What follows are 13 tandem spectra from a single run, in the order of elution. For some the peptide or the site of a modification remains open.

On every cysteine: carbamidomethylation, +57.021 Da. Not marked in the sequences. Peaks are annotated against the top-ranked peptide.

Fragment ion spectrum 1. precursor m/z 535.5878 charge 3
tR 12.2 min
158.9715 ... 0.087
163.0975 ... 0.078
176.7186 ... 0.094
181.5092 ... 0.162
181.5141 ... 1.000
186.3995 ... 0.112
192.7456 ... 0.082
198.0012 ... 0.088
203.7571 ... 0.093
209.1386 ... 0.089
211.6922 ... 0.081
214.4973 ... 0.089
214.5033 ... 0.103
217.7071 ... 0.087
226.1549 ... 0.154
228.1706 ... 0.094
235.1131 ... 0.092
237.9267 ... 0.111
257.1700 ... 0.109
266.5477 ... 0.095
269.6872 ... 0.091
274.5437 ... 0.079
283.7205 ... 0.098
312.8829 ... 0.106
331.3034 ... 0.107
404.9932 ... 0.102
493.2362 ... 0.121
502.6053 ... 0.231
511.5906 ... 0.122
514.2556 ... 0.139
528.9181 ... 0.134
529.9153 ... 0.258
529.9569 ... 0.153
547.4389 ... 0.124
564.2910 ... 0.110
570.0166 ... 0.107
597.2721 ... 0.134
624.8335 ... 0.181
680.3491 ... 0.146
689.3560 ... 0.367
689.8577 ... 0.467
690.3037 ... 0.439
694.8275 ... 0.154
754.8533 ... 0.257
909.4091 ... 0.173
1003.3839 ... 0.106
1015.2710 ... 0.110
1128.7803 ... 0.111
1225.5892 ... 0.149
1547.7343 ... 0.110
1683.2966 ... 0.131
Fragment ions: nothing assigned
Peptide call: none found

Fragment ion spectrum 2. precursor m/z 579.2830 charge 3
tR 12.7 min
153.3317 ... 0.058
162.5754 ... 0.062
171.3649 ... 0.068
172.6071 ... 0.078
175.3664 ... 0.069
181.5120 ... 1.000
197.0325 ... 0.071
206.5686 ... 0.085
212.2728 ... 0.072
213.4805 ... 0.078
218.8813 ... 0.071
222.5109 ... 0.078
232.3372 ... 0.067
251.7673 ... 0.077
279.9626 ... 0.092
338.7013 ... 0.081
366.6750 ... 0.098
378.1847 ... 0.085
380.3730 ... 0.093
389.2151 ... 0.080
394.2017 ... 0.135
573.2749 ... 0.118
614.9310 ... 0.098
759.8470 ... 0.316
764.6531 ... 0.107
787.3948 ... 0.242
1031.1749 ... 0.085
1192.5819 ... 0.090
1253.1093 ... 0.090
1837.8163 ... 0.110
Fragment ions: nothing assigned
Peptide call: not identified

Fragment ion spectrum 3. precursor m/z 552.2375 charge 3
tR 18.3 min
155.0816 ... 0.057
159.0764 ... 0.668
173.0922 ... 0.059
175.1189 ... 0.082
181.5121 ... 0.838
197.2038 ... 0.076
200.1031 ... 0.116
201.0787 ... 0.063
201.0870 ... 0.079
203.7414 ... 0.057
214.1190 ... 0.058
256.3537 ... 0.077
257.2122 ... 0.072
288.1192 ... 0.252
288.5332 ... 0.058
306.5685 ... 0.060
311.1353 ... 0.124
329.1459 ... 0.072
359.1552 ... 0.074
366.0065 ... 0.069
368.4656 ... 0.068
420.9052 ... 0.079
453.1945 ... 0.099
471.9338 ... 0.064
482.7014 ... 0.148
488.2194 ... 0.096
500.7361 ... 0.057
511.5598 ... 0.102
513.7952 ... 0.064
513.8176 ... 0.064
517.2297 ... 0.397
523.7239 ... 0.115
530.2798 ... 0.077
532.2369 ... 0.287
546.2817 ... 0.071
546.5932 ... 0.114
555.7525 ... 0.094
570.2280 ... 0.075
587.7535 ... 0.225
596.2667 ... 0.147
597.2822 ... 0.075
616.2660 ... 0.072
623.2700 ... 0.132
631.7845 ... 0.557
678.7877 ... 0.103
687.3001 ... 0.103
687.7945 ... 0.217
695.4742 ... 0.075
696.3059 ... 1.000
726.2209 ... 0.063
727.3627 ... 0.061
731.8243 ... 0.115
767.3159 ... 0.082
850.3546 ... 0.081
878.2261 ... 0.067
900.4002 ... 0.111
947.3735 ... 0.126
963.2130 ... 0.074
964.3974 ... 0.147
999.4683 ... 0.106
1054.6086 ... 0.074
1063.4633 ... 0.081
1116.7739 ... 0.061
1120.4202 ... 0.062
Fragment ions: nothing assigned
Peptide call: not identified

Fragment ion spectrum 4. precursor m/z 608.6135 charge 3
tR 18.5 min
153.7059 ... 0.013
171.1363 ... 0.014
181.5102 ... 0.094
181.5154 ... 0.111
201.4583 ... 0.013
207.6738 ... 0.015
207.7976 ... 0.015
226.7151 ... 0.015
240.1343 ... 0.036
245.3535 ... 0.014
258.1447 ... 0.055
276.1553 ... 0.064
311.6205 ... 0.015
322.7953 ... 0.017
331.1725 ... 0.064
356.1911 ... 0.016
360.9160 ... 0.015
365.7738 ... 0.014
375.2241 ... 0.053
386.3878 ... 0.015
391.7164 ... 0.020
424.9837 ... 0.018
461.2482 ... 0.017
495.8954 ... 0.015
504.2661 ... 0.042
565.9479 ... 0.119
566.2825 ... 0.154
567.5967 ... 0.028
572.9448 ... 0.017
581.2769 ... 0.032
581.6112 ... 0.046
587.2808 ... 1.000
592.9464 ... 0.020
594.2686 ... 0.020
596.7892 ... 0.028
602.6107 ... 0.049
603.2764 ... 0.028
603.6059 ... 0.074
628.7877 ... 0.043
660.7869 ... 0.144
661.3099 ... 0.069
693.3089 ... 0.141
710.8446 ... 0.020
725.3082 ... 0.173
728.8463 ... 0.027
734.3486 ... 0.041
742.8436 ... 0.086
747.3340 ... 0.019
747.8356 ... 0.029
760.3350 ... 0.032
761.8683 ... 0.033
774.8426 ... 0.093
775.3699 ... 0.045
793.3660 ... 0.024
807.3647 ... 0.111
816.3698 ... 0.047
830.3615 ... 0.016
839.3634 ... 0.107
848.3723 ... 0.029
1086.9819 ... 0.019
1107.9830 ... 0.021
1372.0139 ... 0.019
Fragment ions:
  587.2808 parent-CH4SO^3
  725.3082 b12^2
  660.7869 b11^2
  839.3634 b14^2
  774.8426 b13^2
  276.1553 y2
  331.1725 b3
  258.1447 y2-H2O
  375.2241 y3
  602.6107 parent-H2O^3
  504.2661 y4
  747.8356 y12^2 13C
  603.2764 b10^2
  594.2686 b10-H2O^2
  747.3340 y12^2
  830.3615 b14-H2O^2
Peptide call: SSRPPREM(+15.99)TM(+15.99)DEVEK (fairly confident)
Elemental formula: C72H122N22O29S2 | Share of listed intensity explained: 52% | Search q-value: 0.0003 | From protein: Tektin (CHLREDRAFT_24358, A8J8F6)

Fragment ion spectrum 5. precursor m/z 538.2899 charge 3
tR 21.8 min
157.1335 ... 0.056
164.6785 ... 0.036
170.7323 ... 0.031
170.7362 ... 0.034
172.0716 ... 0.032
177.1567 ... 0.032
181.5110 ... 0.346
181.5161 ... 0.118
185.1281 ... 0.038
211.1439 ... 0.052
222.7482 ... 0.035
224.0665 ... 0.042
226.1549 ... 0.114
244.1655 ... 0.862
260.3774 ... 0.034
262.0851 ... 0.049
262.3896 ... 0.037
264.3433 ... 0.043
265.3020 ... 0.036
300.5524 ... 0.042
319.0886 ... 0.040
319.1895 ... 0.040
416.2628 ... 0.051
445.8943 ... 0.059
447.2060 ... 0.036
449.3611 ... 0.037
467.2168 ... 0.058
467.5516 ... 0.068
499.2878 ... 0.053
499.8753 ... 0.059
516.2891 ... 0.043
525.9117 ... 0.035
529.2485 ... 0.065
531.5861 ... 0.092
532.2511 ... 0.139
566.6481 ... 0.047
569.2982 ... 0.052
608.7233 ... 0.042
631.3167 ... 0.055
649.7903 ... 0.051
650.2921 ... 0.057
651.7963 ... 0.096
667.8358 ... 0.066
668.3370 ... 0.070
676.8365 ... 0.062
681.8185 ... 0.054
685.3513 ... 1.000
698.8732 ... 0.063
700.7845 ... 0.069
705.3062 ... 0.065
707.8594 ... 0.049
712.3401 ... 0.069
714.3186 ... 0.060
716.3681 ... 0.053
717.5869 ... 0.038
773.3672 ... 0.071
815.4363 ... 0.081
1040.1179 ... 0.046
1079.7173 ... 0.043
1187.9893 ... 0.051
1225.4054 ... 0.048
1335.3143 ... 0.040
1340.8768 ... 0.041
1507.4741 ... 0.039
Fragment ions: nothing assigned
Peptide call: unidentified

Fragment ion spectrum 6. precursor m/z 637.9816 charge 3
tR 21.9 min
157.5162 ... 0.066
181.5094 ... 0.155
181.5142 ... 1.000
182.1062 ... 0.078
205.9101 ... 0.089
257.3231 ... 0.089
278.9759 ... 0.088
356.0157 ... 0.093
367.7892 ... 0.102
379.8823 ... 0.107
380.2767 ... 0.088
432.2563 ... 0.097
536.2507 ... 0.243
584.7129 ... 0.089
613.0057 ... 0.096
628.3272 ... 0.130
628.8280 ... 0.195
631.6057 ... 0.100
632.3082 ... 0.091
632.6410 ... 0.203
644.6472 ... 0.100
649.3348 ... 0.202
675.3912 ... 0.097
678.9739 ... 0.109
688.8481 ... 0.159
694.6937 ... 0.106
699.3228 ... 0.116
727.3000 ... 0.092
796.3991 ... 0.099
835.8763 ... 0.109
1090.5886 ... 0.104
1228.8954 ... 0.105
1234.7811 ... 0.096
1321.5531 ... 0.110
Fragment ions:
  536.2507 y5
  649.3348 y6
  688.8481 b11^2
  835.8763 y14^2
  796.3991 y7
  632.3082 b10^2
Peptide call: KIHHPNCTQFLGACTK (fairly confident)
Elemental formula: C82H130N26O23S2 | Share of listed intensity explained: 19% | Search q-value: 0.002 | From protein: Protein kinase domain-containing protein (CHLRE_03g168150v5, A0A2K3DWW9)

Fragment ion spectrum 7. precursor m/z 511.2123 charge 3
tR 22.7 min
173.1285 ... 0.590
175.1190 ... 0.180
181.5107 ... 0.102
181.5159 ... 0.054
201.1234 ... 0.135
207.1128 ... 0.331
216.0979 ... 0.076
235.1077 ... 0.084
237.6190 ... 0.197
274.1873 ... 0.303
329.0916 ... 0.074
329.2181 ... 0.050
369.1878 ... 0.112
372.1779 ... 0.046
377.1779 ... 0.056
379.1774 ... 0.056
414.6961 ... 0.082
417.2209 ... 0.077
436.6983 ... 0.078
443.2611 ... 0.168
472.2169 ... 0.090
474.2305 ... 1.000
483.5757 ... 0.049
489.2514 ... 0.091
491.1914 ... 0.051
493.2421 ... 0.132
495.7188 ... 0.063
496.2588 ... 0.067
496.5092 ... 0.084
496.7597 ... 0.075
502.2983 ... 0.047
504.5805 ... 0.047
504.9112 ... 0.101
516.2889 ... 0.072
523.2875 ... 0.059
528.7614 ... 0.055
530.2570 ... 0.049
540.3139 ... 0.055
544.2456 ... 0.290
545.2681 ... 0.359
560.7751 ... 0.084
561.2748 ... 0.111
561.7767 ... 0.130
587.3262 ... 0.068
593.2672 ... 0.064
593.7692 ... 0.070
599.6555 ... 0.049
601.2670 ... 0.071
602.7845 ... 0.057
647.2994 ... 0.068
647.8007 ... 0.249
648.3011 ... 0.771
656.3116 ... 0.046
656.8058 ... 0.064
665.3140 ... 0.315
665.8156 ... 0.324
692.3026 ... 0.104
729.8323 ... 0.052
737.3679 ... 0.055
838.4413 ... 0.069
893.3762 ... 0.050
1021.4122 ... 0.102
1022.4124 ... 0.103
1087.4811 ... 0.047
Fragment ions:
  369.1878 y6^2
  329.0916 b3-H2O
  593.7692 y10^2 13C
  593.2672 y10^2
  737.3679 y6
Peptide call: EGCDDAFPM(+15.99)KAM(+15.99)K (doubtful)
Likely interfering peptide: SIKNPPSNM(+15.99)APSDR (3+, m/z 510.58): y1 175.1190, b2 201.1234, b3 329.2181, y3 377.1779, b4 443.2611, y4 474.2305, b5 540.3139, y5 545.2681, y6 692.3026, b8 838.4413, y8 893.3762, y10 1087.4811

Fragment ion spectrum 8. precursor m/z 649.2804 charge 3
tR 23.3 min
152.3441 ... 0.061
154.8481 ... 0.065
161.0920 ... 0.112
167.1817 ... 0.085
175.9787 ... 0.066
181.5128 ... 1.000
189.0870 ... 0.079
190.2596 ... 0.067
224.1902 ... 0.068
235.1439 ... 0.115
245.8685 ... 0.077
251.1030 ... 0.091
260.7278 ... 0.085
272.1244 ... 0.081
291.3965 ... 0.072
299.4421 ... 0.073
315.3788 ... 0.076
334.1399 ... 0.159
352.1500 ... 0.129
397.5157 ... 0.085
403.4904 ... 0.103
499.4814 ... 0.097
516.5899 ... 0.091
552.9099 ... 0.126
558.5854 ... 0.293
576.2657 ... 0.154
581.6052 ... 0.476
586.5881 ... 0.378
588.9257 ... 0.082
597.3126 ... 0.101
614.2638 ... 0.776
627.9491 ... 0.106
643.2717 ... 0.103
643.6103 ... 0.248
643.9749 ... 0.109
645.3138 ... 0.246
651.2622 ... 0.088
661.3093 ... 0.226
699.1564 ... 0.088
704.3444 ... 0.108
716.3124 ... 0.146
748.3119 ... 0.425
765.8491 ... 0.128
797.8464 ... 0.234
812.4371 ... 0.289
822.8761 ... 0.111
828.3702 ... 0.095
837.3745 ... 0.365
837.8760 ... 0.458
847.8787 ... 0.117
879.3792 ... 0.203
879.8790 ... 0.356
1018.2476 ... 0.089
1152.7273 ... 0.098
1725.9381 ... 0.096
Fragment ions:
  748.3119 y13^2
  586.5881 y15^3
  879.8790 y15^2 13C
  643.6103 parent-NH3^3
  645.3138 y6
  797.8464 y14^2
  879.3792 y15^2
  334.1399 b3-H2O
  716.3124 y13-CH4SO^2
  352.1500 b3
  765.8491 y14-CH4SO^2
  161.0920 a2
  627.9491 parent-CH4SO^3
  643.2717 parent-H2O^3
  651.2622 b11^2
  189.0870 b2
Peptide call: TSYVAQHM(+15.99)HDDPGMNAR (tentative); else TSYVAQHMHDDPGM(+15.99)NAR (doubtful)
From protein: Flagellar associated protein (CHLRE_05g238280v5, A0A2K3DSZ7)

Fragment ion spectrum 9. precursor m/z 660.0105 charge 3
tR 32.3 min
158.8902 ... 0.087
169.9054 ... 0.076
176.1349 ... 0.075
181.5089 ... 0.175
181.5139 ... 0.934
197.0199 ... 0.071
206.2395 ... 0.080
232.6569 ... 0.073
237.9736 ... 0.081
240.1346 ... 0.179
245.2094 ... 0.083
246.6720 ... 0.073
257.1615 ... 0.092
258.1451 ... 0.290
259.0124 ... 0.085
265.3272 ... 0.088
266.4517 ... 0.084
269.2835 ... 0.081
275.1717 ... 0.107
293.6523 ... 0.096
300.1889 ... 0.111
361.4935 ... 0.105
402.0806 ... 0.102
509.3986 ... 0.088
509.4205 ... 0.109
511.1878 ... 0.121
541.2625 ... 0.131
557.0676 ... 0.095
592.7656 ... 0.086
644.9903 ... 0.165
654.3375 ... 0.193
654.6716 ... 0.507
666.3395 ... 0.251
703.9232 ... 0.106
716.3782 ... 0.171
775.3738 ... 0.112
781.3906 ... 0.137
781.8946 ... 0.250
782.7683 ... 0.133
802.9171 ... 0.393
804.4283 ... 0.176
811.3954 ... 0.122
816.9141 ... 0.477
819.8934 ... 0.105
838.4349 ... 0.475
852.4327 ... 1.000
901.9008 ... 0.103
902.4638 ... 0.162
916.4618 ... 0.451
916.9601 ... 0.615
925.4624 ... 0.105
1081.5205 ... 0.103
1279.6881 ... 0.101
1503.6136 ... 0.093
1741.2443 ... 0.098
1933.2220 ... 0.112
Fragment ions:
  852.4327 b14^2
  916.9601 b15^2 13C
  816.9141 b13^2
  916.4618 b15^2
  258.1451 y2-NH3
  666.3395 b10^2
  781.8946 y13-NH3^2
  654.3375 parent-NH3^3
  804.4283 b6
  781.3906 b12^2
  275.1717 y2
  257.1615 y2-H2O
Peptide call: LREYIEQQRDVMAAQK (fairly confident)
Elemental formula: C84H140N26O27S | Share of listed intensity explained: 38% | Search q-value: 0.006 | From protein: Uncharacterized protein (CHLRE_09g387912v5, A0A2K3DDV8)

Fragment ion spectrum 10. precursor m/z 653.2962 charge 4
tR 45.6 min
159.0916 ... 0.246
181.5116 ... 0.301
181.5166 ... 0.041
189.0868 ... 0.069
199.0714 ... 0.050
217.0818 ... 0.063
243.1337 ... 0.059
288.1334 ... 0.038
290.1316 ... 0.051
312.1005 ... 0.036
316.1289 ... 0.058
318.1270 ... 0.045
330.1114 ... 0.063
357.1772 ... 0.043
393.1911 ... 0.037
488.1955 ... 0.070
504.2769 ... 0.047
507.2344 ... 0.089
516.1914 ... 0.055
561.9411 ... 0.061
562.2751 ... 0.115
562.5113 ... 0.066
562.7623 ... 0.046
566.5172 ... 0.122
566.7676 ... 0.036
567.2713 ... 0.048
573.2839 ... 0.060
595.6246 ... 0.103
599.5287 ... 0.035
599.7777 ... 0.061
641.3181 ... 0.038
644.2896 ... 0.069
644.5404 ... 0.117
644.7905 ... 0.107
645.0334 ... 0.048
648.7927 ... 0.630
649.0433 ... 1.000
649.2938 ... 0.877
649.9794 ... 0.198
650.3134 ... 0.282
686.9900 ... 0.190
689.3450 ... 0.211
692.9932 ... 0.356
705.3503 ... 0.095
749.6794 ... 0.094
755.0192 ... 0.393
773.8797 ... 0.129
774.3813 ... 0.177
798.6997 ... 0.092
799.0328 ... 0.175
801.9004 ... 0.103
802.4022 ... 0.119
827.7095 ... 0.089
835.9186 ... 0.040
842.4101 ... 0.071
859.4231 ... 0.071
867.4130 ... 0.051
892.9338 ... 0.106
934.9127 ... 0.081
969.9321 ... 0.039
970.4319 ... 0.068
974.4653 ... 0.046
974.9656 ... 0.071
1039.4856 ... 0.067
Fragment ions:
  649.0433 parent-NH3^4
  649.2938 parent-NH3^4 13C
  648.7927 parent-H2O^4
  755.0192 y19^3
  692.9932 y18^3
  650.3134 y17^3 13C
  159.0916 immonium W
  649.9794 y17^3
  774.3813 y14^2 13C
  799.0328 y20^3 13C
  773.8797 y14^2
  566.5172 y19^4
  562.2751 y15^3 13C
  892.9338 y16^2
  595.6246 y16^3
  705.3503 y13^2
  798.6997 y20^3
  827.7095 y21^3
  507.2344 y4
  934.9127 b16-NH3^2
  842.4101 y15^2
  974.9656 y17^2 13C
  189.0868 a2
  970.4319 b17-H2O^2 13C
  330.1114 b3-H2O
  217.0818 b2
  561.9411 y15^3
  316.1289 int. WE
  516.1914 b4-H2O
  290.1316 int. MW-CO
  867.4130 y8
  199.0714 b2-H2O
  974.4653 y17^2
  318.1270 int. MW
  969.9321 b17-H2O^2
  288.1334 int. WE-CO
  393.1911 y3
  566.7676 y19^4 13C
Peptide call: ESMWEYTHHTGRVEAAAFNSMR (confident)
Elemental formula: C112H164N34O35S2 | Share of listed intensity explained: 74% | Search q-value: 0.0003 | From protein: Ion transport domain-containing protein (CHLRE_10g434600v5, A0A2K3DA34)

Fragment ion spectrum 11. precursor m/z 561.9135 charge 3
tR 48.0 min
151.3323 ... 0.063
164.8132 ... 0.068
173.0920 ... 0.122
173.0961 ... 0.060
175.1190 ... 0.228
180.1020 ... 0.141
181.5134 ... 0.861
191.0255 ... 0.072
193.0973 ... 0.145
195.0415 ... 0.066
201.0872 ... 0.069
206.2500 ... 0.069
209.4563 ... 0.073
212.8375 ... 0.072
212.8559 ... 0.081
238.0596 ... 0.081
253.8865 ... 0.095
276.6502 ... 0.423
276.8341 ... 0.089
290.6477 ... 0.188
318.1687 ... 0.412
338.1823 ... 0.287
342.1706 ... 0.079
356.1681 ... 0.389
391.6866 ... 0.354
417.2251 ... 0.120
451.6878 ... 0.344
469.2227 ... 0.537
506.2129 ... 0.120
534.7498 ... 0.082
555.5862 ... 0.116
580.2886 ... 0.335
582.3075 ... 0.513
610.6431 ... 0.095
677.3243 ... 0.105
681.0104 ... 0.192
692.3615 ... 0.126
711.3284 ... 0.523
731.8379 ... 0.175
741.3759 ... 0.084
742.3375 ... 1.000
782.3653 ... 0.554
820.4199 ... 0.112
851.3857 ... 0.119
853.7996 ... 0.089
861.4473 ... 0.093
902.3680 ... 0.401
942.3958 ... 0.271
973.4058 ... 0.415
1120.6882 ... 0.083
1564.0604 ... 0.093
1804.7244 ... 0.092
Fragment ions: nothing assigned
Peptide call: no peptide assigned

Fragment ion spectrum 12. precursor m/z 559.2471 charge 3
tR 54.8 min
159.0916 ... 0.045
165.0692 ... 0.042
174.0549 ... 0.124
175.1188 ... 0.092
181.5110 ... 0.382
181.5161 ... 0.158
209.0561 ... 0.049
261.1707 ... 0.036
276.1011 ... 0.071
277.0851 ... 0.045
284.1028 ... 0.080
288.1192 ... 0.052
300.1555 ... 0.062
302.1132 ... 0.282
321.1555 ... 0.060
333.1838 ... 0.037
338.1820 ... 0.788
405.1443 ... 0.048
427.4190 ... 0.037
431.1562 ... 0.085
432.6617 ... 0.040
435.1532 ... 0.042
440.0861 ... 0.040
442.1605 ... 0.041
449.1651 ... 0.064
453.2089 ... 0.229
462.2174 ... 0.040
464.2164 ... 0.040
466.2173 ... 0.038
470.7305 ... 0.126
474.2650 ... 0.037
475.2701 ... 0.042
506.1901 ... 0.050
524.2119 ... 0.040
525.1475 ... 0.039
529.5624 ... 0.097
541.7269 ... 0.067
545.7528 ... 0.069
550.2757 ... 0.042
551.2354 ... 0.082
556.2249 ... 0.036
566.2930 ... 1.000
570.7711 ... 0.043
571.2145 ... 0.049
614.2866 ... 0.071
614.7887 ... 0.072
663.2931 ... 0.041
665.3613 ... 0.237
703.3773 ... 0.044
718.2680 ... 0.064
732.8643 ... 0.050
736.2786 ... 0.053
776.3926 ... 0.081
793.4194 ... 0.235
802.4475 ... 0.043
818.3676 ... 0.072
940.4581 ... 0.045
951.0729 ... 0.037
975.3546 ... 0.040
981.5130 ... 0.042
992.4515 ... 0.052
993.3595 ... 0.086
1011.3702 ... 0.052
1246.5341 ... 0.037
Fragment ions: nothing assigned
Peptide call: no peptide assigned

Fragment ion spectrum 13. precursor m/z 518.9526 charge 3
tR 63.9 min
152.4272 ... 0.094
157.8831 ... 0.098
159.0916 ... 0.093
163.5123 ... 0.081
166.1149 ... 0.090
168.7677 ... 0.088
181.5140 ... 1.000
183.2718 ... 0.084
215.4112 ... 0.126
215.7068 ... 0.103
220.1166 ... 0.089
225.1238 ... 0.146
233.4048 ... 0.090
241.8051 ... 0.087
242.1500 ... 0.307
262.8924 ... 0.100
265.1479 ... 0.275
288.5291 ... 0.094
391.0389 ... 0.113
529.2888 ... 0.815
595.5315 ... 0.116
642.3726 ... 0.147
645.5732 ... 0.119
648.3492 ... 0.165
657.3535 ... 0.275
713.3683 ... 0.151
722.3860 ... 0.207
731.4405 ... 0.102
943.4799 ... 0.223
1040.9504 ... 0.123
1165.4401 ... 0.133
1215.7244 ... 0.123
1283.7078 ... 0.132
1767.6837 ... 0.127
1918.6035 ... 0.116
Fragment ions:
  529.2888 y4
  242.1500 b2
  265.1479 y4^2
  657.3535 y10^2
  943.4799 y7
  648.3492 y10-H2O^2
  642.3726 y5
  225.1238 b2-NH3
  159.0916 immonium W
Peptide call: LQELKWDLPAWR (fairly confident)
Elemental formula: C74H111N19O18 | Share of listed intensity explained: 39% | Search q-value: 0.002

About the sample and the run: Material from Chlamydomonas reinhardtii was analysed. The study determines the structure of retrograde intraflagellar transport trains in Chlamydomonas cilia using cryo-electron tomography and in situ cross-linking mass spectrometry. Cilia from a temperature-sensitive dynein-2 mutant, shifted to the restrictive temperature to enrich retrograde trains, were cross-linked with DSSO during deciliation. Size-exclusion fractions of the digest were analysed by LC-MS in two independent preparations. Recorded for this sample: strain: CC-4422 (dhc1b-3, mt+); genotype: dhc1b-3 temperature-sensitive dynein-2 heavy chain mutant; material: cilia; treatment: 34 °C for 10 hours, in situ DSSO cross-linking; medium: Tris-acetate-phosphate (TAP); extract: DSSO cross-linked peptides, size exclusion chromatography fraction; fraction: SEC B12. Proteolytic enzyme: trypsin. Acquired on Orbitrap Eclipse.